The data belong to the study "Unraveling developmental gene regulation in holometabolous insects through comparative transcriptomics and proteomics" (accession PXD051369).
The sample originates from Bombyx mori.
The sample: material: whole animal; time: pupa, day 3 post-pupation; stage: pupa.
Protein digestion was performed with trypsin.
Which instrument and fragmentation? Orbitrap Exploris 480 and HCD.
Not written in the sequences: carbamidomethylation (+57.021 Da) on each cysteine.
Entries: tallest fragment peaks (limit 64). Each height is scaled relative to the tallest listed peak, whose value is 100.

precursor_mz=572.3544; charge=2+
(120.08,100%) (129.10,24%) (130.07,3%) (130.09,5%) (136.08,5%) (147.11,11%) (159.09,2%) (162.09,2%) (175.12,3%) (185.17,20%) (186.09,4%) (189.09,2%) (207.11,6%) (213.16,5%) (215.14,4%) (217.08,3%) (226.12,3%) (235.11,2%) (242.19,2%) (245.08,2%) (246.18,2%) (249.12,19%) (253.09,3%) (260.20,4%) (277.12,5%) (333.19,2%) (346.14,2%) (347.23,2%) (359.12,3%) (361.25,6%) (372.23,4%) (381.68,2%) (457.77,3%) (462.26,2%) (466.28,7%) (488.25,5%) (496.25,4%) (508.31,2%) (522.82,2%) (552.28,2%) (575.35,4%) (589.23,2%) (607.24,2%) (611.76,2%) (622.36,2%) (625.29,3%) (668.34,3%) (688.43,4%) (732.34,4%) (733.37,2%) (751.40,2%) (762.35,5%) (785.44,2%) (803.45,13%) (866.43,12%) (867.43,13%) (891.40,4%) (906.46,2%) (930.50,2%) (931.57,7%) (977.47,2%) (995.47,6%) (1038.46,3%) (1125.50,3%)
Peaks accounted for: 129.10: y1-H2O; 130.09: y1-NH3; 147.11: y1; 185.17: a2; 213.16: b2; 246.18: y2; 347.23: y3; 457.77: y8-NH3 2+; 462.26: y4; 466.28: y8 2+; 522.82: y9 2+; 575.35: y5; 688.43: y6; 785.44: y7-H2O; 803.45: y7
Call: VLKDIIDTVK
Match probability: 99%
Mods: none
Precursor mass error: +2.8 ppm
Matched intensity: 27%
Backbone bonds with an ion: 9 of 9
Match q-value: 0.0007
Measured neutral mass: 1142.694 Da
Residues the ladder does not order: none
Likely interfering peptide: FSELNSFEHEYGTR [z=3] - 175.12: y1; 235.11: b2; 333.19: y3; 496.25: y4; 625.29: y5; 762.35: y6; 891.40: y7; 1038.46: y8; 1125.50: y9